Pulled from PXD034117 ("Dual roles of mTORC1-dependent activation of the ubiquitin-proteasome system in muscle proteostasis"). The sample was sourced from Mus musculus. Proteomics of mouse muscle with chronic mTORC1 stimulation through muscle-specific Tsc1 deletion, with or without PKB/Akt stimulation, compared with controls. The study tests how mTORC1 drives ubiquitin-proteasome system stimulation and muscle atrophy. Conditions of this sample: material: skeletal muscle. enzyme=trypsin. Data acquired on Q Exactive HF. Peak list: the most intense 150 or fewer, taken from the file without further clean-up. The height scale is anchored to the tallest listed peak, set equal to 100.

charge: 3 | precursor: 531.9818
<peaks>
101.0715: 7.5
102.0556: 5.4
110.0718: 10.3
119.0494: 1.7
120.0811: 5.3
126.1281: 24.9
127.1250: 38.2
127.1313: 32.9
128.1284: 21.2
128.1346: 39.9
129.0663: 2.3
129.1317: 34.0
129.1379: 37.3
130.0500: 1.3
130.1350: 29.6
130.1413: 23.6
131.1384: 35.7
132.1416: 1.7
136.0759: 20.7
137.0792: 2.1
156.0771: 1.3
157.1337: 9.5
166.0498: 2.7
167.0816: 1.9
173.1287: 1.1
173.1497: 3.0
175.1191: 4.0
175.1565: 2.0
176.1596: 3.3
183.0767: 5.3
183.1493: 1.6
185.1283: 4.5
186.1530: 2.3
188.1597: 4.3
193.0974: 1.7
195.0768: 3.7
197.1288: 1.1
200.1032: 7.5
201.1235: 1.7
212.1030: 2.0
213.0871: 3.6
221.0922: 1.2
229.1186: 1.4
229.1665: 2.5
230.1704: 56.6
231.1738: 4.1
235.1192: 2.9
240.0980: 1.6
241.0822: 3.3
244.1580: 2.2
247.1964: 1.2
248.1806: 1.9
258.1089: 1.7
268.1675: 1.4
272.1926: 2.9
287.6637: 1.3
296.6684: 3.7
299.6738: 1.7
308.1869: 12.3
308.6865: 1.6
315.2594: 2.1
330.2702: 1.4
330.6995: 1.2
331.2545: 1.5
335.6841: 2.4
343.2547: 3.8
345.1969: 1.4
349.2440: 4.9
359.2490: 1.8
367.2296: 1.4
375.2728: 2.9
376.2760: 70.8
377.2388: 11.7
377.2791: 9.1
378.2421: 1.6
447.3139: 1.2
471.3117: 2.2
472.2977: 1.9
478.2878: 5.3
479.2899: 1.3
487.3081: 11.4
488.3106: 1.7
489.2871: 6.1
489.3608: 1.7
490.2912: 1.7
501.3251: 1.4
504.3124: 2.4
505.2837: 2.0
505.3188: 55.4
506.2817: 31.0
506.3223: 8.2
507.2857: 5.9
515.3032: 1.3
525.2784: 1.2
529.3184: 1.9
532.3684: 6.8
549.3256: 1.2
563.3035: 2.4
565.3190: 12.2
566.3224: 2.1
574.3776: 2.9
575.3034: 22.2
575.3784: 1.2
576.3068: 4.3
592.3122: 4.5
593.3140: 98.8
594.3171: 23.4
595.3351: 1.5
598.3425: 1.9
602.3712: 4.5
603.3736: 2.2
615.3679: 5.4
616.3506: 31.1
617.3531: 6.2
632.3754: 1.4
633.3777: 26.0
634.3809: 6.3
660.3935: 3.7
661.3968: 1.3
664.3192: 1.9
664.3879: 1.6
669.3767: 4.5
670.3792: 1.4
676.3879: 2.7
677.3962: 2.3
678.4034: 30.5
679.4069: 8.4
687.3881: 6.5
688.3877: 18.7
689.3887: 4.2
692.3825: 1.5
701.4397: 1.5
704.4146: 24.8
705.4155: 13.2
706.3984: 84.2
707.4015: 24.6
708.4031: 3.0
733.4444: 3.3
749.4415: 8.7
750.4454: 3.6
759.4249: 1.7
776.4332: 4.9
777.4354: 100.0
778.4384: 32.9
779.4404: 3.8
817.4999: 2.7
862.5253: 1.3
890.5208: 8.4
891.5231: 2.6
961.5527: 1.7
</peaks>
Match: [TMT6plex]-FESIAIAQEK[TMT6plex] (99%)
PTMs: a TMT 6/10/11-plex tag on the N-terminus and a TMT 6/10/11-plex tag on K10
Molecular formula: C67[13C]8H122N14[15N]2O21
Calculated monoisotopic mass: 1592.9180 Da
Precursor error: +3.5 ppm
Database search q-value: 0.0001
Protein: Transmembrane protein 65 (Tmem65, Q4VAE3)
Protein's organism: Mus musculus
Stretches of unproven order: none
Fragment ions:
- 101.0715: immonium Q
- 102.0556: immonium E
- 120.0811: immonium F
- 126.1281: tag reporter
- 127.1250: tag reporter
- 127.1313: tag reporter
- 128.1284: tag reporter
- 128.1346: tag reporter
- 129.1317: tag reporter
- 129.1379: tag reporter
- 130.1350: tag reporter
- 130.1413: tag reporter
- 131.1384: tag reporter
- 132.1416: tag reporter 13C
- 157.1337: int(IA-CO)
- 173.1287: int(SI-CO)
- 185.1283: int(IA)
- 200.1032: int(AQ)
- 201.1235: int(SI)
- 230.1704: intact tag
- 231.1738: intact tag 13C
- 240.0980: int(QE-H2O)
- 244.1580: y2-H2O(2+)
- 258.1089: int(QE)
- 308.1869: y3-H2O(2+)
- 308.6865: y3-H2O(2+) 13C
- 349.2440: a1
- 359.2490: y1-NH3
- 376.2760: y1
- 377.2388: b1
- 377.2791: y1 13C
- 378.2421: b1 13C
- 478.2878: a2
- 479.2899: a2 13C
- 487.3081: y2-H2O
- 488.3106: y2-H2O 13C
- 505.3188: y2
- 506.2817: b2
- 506.3223: y2 13C
- 507.2857: b2 13C
- 565.3190: a3
- 566.3224: a3 13C
- 575.3034: b3-H2O
- 576.3068: b3-H2O 13C
- 593.3140: b3
- 594.3171: b3 13C
- 615.3679: y3-H2O
- 616.3506: y3-NH3
- 617.3531: y3-NH3 13C
- 633.3777: y3
- 634.3809: y3 13C
- 678.4034: a4
- 679.4069: a4 13C
- 687.3881: y4-NH3
- 688.3877: b4-H2O
- 689.3887: b4-H2O 13C
- 704.4146: y4
- 705.4155: y4 13C
- 706.3984: b4
- 707.4015: b4 13C
- 708.4031: b4 13C2
- 749.4415: a5
- 750.4454: a5 13C
- 759.4249: b5-H2O
- 777.4354: b5
- 778.4384: b5 13C
- 779.4404: b5 13C2
- 817.4999: y5
- 862.5253: a6
- 890.5208: b6
- 891.5231: b6 13C
- 961.5527: b7